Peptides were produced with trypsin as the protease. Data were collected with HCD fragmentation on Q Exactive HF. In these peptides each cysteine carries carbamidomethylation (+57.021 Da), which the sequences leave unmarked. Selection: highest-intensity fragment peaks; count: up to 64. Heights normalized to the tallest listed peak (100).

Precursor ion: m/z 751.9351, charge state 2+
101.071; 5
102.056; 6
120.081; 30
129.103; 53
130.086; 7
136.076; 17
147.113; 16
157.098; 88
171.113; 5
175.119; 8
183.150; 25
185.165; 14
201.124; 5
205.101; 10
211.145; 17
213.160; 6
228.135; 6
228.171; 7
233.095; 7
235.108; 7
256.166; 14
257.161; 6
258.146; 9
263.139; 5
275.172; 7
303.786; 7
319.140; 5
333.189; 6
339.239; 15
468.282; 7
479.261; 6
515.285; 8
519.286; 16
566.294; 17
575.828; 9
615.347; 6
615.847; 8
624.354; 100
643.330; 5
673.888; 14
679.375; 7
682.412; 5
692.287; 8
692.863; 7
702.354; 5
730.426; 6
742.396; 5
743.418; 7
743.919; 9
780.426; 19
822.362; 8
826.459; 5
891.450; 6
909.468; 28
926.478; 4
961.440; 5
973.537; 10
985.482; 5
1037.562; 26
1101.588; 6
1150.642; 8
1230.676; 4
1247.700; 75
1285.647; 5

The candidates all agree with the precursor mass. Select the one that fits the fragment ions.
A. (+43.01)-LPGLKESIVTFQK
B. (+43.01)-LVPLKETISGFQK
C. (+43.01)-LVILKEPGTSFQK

B, (+43.01)-LVPLKETISGFQK. Tally of matched b and y ions: 4 for A, 16 for B and 7 for C.

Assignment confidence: high
Marked peaks: 147.113 = y1; 275.172 = y2; 479.261 = y4; 566.294 = y5; 679.375 = y6; 780.426 = y7; 909.468 = y8; 1037.562 = y9; 519.286 = y9²⁺; 1150.642 = y10; 575.828 = y10²⁺; 1247.700 = y11; 624.354 = y11²⁺; 673.888 = y12²⁺; 157.098 = b1; 256.166 = b2; 130.086 = y1-NH3; 257.161 = y2-H2O; 258.146 = y2-NH3; 891.450 = y8-H2O; 1230.676 = y11-NH3; 615.347 = y11-H2O²⁺; 615.847 = y11-NH3²⁺; 129.103 = a1; 228.171 = a2; 743.418 = p-NH3²⁺; 183.150 = int(PL-CO); 201.124 = int(IS); 211.145 = int(PL); 339.239 = int(PLK); 468.282 = int(PLKE); 682.412 = int(PLKETI); 101.071 = imm. Q; 102.056 = imm. E; 120.081 = imm. F; 743.919 = p-NH3²⁺ M+1